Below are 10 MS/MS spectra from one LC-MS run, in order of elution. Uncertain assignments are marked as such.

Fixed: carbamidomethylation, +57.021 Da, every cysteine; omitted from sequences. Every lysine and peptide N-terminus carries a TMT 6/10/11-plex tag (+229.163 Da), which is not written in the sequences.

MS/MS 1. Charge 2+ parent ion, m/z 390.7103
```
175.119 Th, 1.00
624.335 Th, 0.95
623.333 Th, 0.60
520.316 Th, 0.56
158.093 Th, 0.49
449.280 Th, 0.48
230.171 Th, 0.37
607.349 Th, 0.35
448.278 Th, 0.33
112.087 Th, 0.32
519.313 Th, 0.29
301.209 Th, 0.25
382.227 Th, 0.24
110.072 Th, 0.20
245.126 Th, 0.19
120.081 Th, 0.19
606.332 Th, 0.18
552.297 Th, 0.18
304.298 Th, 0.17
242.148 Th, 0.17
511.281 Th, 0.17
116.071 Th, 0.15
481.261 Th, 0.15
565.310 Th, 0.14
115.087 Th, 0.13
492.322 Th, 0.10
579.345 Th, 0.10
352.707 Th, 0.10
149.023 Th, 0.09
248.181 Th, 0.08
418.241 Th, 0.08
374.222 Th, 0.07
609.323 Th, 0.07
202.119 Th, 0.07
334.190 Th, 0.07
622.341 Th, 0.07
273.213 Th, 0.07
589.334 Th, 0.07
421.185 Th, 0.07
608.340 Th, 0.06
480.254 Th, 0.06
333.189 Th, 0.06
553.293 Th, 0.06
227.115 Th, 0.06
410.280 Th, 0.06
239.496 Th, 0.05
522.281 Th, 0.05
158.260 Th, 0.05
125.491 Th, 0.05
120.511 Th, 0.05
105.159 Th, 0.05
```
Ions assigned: none made
Best hit: unidentified
Measured neutral mass: 779.406 Da

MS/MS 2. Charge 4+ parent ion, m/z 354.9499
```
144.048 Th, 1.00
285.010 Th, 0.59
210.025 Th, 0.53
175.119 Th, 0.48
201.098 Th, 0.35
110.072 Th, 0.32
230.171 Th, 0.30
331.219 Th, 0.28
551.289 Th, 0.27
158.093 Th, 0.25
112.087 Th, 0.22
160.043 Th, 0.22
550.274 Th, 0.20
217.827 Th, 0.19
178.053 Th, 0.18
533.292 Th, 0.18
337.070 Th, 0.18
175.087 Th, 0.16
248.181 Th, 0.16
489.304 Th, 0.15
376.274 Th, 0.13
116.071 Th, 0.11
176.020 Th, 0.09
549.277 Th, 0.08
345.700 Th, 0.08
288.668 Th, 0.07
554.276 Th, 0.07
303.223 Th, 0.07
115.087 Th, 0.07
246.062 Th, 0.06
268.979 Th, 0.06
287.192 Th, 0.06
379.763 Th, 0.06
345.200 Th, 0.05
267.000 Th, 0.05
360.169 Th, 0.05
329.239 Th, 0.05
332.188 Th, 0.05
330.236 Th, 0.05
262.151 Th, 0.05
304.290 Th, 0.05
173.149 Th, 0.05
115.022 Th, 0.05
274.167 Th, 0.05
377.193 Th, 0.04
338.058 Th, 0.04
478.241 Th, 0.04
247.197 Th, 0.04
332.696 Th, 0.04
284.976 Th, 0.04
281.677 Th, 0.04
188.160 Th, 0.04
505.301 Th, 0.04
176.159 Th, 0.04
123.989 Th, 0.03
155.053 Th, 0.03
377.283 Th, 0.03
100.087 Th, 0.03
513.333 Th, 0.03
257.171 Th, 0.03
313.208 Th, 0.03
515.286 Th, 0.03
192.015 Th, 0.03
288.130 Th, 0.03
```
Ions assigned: none made
Best hit: no reliable match
Measured neutral mass: 1415.770 Da

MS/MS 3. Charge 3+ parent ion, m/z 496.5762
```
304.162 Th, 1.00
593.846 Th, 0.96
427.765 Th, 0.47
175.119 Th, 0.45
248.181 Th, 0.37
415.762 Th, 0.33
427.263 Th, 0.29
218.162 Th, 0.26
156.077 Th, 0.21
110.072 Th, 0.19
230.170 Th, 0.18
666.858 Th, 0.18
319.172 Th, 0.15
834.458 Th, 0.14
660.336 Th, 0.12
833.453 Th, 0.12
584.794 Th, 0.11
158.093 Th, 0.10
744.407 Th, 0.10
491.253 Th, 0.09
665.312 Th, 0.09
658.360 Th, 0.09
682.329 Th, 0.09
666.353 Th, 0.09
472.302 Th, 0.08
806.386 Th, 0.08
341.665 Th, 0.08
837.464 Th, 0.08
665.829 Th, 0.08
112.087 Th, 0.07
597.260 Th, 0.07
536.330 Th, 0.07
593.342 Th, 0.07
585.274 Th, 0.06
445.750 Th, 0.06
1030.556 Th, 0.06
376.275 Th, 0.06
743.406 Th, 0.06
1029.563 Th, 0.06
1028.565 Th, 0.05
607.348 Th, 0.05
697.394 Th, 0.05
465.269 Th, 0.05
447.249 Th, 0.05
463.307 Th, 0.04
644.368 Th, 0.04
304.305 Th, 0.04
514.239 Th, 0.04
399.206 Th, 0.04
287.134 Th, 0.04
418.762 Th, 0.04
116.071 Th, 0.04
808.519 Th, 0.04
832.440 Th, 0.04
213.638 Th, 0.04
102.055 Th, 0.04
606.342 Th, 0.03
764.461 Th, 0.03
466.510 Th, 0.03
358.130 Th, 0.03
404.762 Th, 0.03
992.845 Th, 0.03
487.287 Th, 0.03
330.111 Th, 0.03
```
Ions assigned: 175.119 y1 +R, 399.206 y3 +HS, 514.239 y4 +D, 585.274 y5 +A, 682.329 y6 +P, 341.665 y6 2+, 491.253 b2 +TC, 806.386 b5 +LSD, 158.093 y1-NH3, 665.312 y6-NH3, 110.072 imm. H, 112.087 imm. R-NH3, 230.170 intact tag
Best hit: TCLSDPADHSR (80%)
Measured neutral mass: 1486.707 Da

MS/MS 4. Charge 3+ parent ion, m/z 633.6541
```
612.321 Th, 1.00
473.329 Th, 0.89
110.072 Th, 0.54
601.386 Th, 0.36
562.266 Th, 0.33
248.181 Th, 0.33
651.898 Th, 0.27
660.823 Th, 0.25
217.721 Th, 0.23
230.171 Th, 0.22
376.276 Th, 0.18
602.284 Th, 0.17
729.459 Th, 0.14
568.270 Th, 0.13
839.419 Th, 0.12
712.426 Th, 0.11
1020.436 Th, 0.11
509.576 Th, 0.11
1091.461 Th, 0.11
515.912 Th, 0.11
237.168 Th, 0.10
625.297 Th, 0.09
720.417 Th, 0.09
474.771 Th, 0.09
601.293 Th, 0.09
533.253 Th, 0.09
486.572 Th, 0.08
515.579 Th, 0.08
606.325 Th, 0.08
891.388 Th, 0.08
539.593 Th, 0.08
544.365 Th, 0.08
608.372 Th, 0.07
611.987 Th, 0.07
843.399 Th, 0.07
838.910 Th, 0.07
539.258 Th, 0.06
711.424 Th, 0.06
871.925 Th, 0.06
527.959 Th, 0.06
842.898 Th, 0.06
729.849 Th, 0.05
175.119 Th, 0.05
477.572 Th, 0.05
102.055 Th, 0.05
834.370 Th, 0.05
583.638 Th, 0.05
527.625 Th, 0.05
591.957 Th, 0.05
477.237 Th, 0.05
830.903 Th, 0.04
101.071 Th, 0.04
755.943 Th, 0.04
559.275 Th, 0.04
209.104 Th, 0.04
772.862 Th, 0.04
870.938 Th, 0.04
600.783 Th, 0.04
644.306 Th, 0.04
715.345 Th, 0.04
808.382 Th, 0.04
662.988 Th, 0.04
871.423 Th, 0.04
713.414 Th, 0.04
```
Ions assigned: none made
Best hit: no reliable match
Measured neutral mass: 1897.940 Da

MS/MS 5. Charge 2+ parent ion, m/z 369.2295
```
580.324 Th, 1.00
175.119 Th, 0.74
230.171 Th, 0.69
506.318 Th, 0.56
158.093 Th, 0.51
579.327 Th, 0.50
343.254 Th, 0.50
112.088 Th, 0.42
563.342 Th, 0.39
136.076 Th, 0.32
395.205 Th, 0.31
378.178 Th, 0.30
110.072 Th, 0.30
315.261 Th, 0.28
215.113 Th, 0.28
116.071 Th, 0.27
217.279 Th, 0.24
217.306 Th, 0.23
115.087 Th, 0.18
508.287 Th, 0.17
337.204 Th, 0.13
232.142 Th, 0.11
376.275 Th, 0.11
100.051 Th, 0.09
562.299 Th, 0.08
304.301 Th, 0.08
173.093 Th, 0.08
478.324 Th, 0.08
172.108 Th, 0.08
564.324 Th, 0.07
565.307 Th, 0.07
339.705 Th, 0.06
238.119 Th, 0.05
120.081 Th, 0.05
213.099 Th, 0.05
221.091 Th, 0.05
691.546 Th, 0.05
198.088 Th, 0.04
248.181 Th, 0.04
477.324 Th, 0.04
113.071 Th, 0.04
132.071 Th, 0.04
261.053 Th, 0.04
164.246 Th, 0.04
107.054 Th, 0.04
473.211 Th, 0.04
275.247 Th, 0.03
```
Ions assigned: none made
Best hit: no reliable match
Measured neutral mass: 736.444 Da

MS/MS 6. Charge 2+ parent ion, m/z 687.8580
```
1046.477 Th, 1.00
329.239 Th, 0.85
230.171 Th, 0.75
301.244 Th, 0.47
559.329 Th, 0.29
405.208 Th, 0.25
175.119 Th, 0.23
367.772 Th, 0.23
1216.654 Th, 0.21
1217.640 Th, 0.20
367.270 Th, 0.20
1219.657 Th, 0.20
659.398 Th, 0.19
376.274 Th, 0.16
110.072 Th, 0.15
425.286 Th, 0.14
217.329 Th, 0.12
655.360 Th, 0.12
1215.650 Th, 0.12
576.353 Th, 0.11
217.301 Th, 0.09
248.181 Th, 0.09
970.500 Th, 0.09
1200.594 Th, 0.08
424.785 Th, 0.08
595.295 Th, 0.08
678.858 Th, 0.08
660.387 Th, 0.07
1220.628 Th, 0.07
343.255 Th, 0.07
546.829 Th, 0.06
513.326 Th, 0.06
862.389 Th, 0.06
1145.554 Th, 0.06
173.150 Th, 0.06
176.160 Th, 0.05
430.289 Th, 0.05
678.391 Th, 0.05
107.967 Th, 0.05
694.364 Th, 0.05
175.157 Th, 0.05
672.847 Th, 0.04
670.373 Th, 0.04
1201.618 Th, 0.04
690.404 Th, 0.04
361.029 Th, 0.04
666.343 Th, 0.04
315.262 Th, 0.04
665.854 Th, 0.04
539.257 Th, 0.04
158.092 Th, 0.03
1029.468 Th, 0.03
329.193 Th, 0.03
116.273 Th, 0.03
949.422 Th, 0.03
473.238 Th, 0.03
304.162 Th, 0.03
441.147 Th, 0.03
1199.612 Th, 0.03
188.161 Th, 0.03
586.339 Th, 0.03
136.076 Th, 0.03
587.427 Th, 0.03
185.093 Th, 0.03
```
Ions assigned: 175.119 y1 +R, 304.162 y2 +E, 405.208 y3 +T, 862.389 y8, 949.422 y9 +S, 1046.477 y10 +P, 329.239 b1 +V, 513.326 b3 +PS, 970.500 b8, 1200.594 b10 +TE, 158.092 y1-NH3, 301.244 a1, 678.858 precursor-H2O 2+, 185.093 internal-PS, 230.171 intact tag
Best hit: VPSPTGSDTER (80%)
Measured neutral mass: 1373.701 Da

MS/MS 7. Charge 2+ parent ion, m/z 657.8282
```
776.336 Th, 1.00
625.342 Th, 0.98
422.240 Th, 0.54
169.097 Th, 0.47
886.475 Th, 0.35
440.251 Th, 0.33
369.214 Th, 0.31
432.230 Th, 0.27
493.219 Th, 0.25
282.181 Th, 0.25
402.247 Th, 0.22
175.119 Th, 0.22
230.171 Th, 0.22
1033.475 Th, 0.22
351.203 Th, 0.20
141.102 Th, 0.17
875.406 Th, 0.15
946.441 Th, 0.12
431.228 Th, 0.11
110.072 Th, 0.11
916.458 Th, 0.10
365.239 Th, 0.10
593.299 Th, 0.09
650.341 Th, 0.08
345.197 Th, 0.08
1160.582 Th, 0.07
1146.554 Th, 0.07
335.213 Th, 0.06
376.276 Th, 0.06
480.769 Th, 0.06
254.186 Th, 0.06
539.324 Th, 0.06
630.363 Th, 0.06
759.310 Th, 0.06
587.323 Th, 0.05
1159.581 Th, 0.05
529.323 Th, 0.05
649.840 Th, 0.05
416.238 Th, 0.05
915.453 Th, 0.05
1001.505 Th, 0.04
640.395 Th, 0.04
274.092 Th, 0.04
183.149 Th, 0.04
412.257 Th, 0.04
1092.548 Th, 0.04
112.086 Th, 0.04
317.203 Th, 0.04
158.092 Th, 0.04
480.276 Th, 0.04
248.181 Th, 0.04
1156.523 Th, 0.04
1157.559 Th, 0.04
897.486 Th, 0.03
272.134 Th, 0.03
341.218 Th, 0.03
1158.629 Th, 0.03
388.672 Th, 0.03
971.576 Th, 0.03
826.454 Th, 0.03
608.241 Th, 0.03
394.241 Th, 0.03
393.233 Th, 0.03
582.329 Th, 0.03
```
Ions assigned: none made
Best hit: none found
Measured neutral mass: 1313.642 Da

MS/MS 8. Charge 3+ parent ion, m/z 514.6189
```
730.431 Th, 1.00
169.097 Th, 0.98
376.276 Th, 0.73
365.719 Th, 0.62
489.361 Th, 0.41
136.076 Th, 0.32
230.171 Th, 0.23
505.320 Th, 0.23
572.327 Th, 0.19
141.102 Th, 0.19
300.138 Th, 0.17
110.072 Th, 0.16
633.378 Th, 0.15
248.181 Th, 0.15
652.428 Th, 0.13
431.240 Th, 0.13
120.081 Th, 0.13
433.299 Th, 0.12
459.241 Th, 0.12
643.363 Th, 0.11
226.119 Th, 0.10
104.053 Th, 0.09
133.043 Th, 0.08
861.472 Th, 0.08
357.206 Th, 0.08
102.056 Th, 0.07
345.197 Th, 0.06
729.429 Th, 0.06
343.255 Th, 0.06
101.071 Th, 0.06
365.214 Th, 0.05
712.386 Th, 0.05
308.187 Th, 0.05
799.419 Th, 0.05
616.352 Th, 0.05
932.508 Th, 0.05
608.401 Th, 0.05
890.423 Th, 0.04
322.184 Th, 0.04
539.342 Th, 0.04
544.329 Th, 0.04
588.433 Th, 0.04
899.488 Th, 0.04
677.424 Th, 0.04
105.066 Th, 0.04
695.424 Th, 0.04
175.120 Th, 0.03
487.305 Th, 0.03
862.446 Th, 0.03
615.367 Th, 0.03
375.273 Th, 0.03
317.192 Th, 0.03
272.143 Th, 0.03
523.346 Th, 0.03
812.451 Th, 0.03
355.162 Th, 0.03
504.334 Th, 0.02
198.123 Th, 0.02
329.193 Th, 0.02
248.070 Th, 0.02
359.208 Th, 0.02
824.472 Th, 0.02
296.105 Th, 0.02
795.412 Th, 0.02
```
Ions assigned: 376.276 y1 +K, 539.342 y2 +Y, 652.428 y3 +L, 812.451 y4 +C, 616.352 b4, 890.423 b6 +NC, 712.386 b5-H2O, 133.043 imm. C(cam), 136.076 imm. Y, 230.171 intact tag
Best hit: ADLSNCLYK (75%)
Measured neutral mass: 1540.835 Da

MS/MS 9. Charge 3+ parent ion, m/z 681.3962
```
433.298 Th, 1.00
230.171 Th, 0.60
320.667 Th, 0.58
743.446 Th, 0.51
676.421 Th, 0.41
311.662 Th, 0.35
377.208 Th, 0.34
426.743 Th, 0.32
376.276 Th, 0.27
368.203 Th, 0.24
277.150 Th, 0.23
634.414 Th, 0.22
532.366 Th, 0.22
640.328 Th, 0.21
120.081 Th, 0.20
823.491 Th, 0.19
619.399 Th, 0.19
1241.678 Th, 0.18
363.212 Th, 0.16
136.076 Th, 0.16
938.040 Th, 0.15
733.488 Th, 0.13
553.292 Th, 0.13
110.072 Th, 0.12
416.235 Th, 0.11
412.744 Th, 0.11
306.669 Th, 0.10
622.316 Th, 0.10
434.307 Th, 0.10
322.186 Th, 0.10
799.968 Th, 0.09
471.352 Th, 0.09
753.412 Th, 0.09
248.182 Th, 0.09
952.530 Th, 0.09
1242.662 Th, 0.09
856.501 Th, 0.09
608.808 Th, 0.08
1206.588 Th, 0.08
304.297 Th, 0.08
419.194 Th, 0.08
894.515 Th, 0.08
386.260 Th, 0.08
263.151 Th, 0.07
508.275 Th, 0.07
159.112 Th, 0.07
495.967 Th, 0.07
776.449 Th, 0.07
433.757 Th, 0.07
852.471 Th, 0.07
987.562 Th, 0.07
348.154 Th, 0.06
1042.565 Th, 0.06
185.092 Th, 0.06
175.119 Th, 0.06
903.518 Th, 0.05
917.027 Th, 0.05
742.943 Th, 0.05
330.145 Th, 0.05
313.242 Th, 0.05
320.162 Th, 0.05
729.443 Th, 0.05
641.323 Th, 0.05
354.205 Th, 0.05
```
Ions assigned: none made
Best hit: unidentified
Measured neutral mass: 2041.167 Da
A peptide near this m/z would explain some peaks: GEHSIVYLKPSYAFGSVGK (4+), giving 376.276 y1, 416.235 b2, 433.298 y2, 532.366 y3, 553.292 b3, 619.399 y4, 640.328 b4, 676.421 y5, 753.412 b5, 823.491 y6, 1241.678 y10

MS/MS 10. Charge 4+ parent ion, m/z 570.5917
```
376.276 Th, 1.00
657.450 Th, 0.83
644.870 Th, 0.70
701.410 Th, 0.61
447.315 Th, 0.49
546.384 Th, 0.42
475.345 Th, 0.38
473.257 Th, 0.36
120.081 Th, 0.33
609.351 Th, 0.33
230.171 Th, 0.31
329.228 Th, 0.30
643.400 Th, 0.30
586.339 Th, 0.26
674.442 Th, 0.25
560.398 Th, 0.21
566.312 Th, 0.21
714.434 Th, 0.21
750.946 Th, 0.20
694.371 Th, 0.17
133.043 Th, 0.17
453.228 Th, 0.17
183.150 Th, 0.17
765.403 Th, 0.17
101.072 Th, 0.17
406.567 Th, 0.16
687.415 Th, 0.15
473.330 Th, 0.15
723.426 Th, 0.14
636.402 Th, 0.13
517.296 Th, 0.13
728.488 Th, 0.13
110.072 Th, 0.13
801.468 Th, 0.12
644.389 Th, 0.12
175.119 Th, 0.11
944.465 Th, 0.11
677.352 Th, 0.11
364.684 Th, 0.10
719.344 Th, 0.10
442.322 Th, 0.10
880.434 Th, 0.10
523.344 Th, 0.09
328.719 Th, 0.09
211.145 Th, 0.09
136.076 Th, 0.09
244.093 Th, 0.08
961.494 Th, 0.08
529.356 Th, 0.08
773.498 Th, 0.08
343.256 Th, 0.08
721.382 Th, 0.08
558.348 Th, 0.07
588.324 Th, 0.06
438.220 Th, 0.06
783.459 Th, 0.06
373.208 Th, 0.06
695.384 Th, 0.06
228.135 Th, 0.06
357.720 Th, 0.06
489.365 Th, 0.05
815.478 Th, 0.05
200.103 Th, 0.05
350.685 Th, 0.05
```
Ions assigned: 376.276 y1 +K, 489.365 y2 +L, 636.402 y3 +M(ox), 723.426 y4 +S, 558.348 b3 +NIT, 714.434 b9 2+, 609.351 y9-H2O 2+, 101.072 imm. Q, 230.171 intact tag
Best hit: NITEKAQALESM(ox)LK (30%)
Measured neutral mass: 2278.338 Da

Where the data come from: The sample material stems from Rattus norvegicus. Sample details: material: adenohypophysis; multiplexed conditions: negative control and GnRH (gonadorelin) treated. The enzyme used for digestion was trypsin. The fragmentation method was HCD, and the measurements were made on Q Exactive HF.